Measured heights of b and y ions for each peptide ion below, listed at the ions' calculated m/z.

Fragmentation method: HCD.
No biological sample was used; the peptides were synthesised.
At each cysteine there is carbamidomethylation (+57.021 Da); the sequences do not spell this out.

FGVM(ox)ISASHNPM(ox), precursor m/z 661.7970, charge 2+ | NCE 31
Mz 166.053 int 80 label y1
Mz 205.097 int 230 label b2
Mz 263.106 int 999 label y2
Mz 304.166 int 290 label b3
Mz 377.149 int 130 label y3
Mz 451.201 int 340 label b4
Mz 510.218 int 80 label y9++
Mz 514.208 int 70 label y4
Mz 530.748 int 60 label b10++
Mz 559.752 int 40 label y10++
Mz 564.285 int 60 label b5
Mz 579.274 int 20 label b11++
Mz 601.240 int 110 label y5
Mz 672.277 int 130 label y6
Mz 759.309 int 450 label y7
Mz 809.386 int 20 label b8
Mz 872.393 int 250 label y8
Mz 946.445 int 50 label b9
Mz 1019.428 int 130 label y9
Mz 1060.488 int 150 label b10

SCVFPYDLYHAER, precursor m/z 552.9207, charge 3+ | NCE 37
Mz 175.119 int 240 label y1
Mz 248.070 int 999 label b2
Mz 256.632 int 80 label y4++
Mz 304.162 int 90 label y2
Mz 338.164 int 40 label y5++
Mz 347.138 int 190 label b3
Mz 375.199 int 270 label y3
Mz 394.706 int 60 label y6++
Mz 452.220 int 140 label y7++
Mz 512.258 int 529 label y4
Mz 533.751 int 190 label y8++
Mz 582.278 int 639 label y9++
Mz 591.260 int 10 label b5
Mz 655.812 int 110 label y10++
Mz 675.321 int 609 label y5
Mz 788.405 int 509 label y6
Mz 903.432 int 759 label y7
Mz 1066.495 int 609 label y8
Mz 1163.548 int 360 label y9

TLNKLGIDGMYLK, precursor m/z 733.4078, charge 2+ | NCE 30
Mz 147.113 int 240 label y1
Mz 215.139 int 280 label b2
Mz 260.197 int 190 label y2
Mz 329.182 int 100 label b3
Mz 423.260 int 180 label y3
Mz 457.277 int 40 label b4
Mz 569.320 int 140 label y10++
Mz 570.361 int 280 label b5
Mz 611.322 int 270 label y5
Mz 626.342 int 250 label y11++
Mz 627.382 int 40 label b6
Mz 682.884 int 30 label y12++
Mz 726.349 int 190 label y6
Mz 740.466 int 30 label b7
Mz 839.433 int 100 label y7
Mz 855.493 int 40 label b8
Mz 896.455 int 999 label y8
Mz 1009.539 int 779 label y9
Mz 1043.555 int 90 label b10
Mz 1137.634 int 170 label y10
Mz 1206.619 int 40 label b11
Mz 1251.677 int 220 label y11

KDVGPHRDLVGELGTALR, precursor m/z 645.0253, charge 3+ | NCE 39
Mz 175.119 int 999 label y1
Mz 244.129 int 181 label b2
Mz 288.203 int 159 label y2
Mz 343.198 int 128 label b3
Mz 359.240 int 64 label y3
Mz 453.233 int 159 label b8++
Mz 460.288 int 64 label y4
Mz 509.775 int 117 label b9++
Mz 517.309 int 383 label y5
Mz 559.309 int 21 label b10++
Mz 587.820 int 43 label b11++
Mz 630.393 int 330 label y6
Mz 650.373 int 96 label y12++
Mz 652.341 int 53 label b12++
Mz 718.902 int 43 label y13++
Mz 759.436 int 117 label y7
Mz 767.428 int 213 label y14++
Mz 795.939 int 393 label y15++
Mz 816.457 int 510 label y8
Mz 845.473 int 478 label y16++
Mz 902.987 int 319 label y17++
Mz 905.459 int 53 label b8
Mz 915.526 int 128 label y9
Mz 1028.610 int 138 label y10
Mz 1143.637 int 117 label y11

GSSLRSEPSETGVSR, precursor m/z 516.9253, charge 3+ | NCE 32
Mz 145.061 int 100 label b2
Mz 175.119 int 160 label y1
Mz 232.093 int 20 label b3
Mz 251.143 int 30 label b5++
Mz 260.148 int 90 label y5++
Mz 262.151 int 190 label y2
Mz 345.177 int 50 label b4
Mz 359.180 int 50 label b7++
Mz 361.219 int 140 label y3
Mz 407.706 int 250 label b8++
Mz 416.712 int 240 label y8++
Mz 418.241 int 859 label y4
Mz 451.222 int 100 label b9++
Mz 501.278 int 100 label b5
Mz 515.744 int 50 label b10++
Mz 519.289 int 999 label y5
Mz 566.267 int 50 label b11++
Mz 588.310 int 70 label b6
Mz 602.799 int 120 label y11++
Mz 648.331 int 390 label y6
Mz 659.341 int 160 label y12++
Mz 702.857 int 509 label y13++
Mz 717.353 int 989 label b7
Mz 735.363 int 340 label y7
Mz 746.374 int 40 label y14++
Mz 814.405 int 110 label b8
Mz 832.416 int 250 label y8
Mz 901.437 int 170 label b9
Mz 1030.480 int 200 label b10

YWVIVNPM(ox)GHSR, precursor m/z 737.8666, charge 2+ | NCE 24
Mz 175.119 int 40 label y1
Mz 262.151 int 70 label y2
Mz 350.150 int 999 label b2
Mz 407.685 int 30 label y7++
Mz 449.218 int 839 label b3
Mz 456.231 int 50 label y4
Mz 457.219 int 30 label y8++
Mz 513.761 int 140 label y9++
Mz 562.302 int 290 label b4
Mz 563.295 int 410 label y10++
Mz 603.267 int 30 label y5
Mz 656.335 int 110 label y11++
Mz 661.371 int 170 label b5
Mz 700.320 int 629 label y6
Mz 775.414 int 90 label b6
Mz 814.362 int 779 label y7
Mz 913.431 int 679 label y8
Mz 1026.515 int 589 label y9
Mz 1125.583 int 430 label y10
Mz 1213.582 int 30 label b10
Mz 1300.614 int 10 label b11

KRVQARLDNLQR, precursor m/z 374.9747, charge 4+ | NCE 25
Mz 175.119 int 160 label y1
Mz 208.634 int 200 label y3++
Mz 303.178 int 999 label y2
Mz 323.198 int 200 label b8+++
Mz 361.212 int 80 label b9+++
Mz 416.262 int 160 label y3
Mz 456.932 int 280 label y11+++
Mz 484.293 int 120 label b8++
Mz 493.281 int 120 label y8++
Mz 530.305 int 160 label y4
Mz 541.315 int 440 label b9++
Mz 597.857 int 40 label b10++
Mz 606.844 int 40 label y10++

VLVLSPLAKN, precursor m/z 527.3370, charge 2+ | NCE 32
Mz 133.061 int 100 label y1
Mz 213.160 int 999 label b2
Mz 261.156 int 150 label y2
Mz 312.228 int 190 label b3
Mz 332.193 int 130 label y3
Mz 542.330 int 390 label y5
Mz 629.362 int 420 label y6
Mz 742.446 int 360 label y7
Mz 841.514 int 460 label y8
Mz 954.598 int 80 label y9

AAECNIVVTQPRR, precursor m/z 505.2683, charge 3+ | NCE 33
Mz 143.081 int 260 label b2
Mz 175.119 int 110 label y1
Mz 272.124 int 50 label b3
Mz 329.193 int 70 label y5++
Mz 378.727 int 370 label y6++
Mz 428.262 int 719 label y7++
Mz 484.804 int 270 label y8++
Mz 541.825 int 609 label y9++
Mz 556.331 int 20 label y4
Mz 621.840 int 999 label y10++
Mz 657.379 int 60 label y5
Mz 686.362 int 939 label y11++
Mz 721.880 int 230 label y12++
Mz 756.448 int 60 label y6
Mz 855.516 int 70 label y7
Mz 968.600 int 10 label y8

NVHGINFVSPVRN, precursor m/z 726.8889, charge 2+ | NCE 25
Mz 351.178 int 225 label b3
Mz 408.199 int 75 label b4
Mz 485.283 int 100 label y4
Mz 521.283 int 125 label b5
Mz 572.315 int 125 label y5
Mz 620.333 int 999 label y11++
Mz 635.326 int 25 label b6
Mz 660.862 int 125 label b12++
Mz 669.867 int 100 label y12++
Mz 671.383 int 50 label y6
Mz 782.394 int 25 label b7
Mz 818.452 int 50 label y7
Mz 881.463 int 75 label b8
Mz 932.495 int 125 label y8
Mz 968.495 int 25 label b9
Mz 1045.579 int 50 label y9
Mz 1102.600 int 250 label y10
Mz 1239.659 int 75 label y11

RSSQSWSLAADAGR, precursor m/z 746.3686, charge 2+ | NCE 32
Mz 175.119 int 130 label y1
Mz 232.140 int 10 label y2
Mz 303.178 int 999 label y3
Mz 418.204 int 20 label y4
Mz 459.231 int 30 label b4
Mz 489.242 int 10 label y5
Mz 502.251 int 20 label b9++
Mz 546.263 int 20 label b5
Mz 560.279 int 30 label y6
Mz 673.363 int 30 label y7
Mz 732.342 int 30 label b6
Mz 760.395 int 60 label y8
Mz 819.374 int 50 label b7
Mz 932.458 int 70 label b8
Mz 946.474 int 40 label y9
Mz 1003.496 int 60 label b9
Mz 1033.506 int 50 label y10
Mz 1074.533 int 60 label b10
Mz 1161.565 int 10 label y11
Mz 1189.560 int 699 label b11
Mz 1248.597 int 30 label y12
Mz 1260.597 int 30 label b12
Mz 1317.618 int 60 label b13
Mz 1335.629 int 90 label y13

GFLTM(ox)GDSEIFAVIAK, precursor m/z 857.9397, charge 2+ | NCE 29
Mz 147.113 int 140 label y1
Mz 205.097 int 380 label b2
Mz 218.150 int 320 label y2
Mz 318.181 int 320 label b3
Mz 331.234 int 470 label y3
Mz 419.229 int 220 label b4
Mz 430.302 int 200 label y4
Mz 501.340 int 190 label y5
Mz 566.264 int 40 label b5
Mz 648.408 int 290 label y6
Mz 648.829 int 160 label y12++
Mz 699.353 int 460 label y13++
Mz 755.895 int 90 label y14++
Mz 761.492 int 170 label y7
Mz 829.429 int 30 label y15++
Mz 890.535 int 110 label y8
Mz 977.567 int 330 label y9
Mz 1067.471 int 100 label b10
Mz 1092.594 int 180 label y10
Mz 1149.615 int 999 label y11
Mz 1214.540 int 30 label b11
Mz 1285.577 int 30 label b12
Mz 1296.650 int 430 label y12
Mz 1397.698 int 270 label y13

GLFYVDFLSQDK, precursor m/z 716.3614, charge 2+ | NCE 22
Mz 147.113 int 40 label y1
Mz 171.113 int 170 label b2
Mz 262.140 int 110 label y2
Mz 318.181 int 739 label b3
Mz 390.198 int 120 label y3
Mz 476.243 int 10 label y8++
Mz 477.230 int 599 label y4
Mz 481.245 int 320 label b4
Mz 557.774 int 80 label y9++
Mz 580.313 int 320 label b5
Mz 590.314 int 190 label y5
Mz 631.309 int 679 label y10++
Mz 687.851 int 20 label y11++
Mz 695.340 int 80 label b6
Mz 737.383 int 230 label y6
Mz 842.408 int 80 label b7
Mz 852.410 int 999 label y7
Mz 951.478 int 879 label y8
Mz 955.492 int 140 label b8
Mz 1042.524 int 40 label b9
Mz 1114.542 int 669 label y9
Mz 1170.583 int 10 label b10
Mz 1261.610 int 190 label y10
Mz 1285.610 int 10 label b11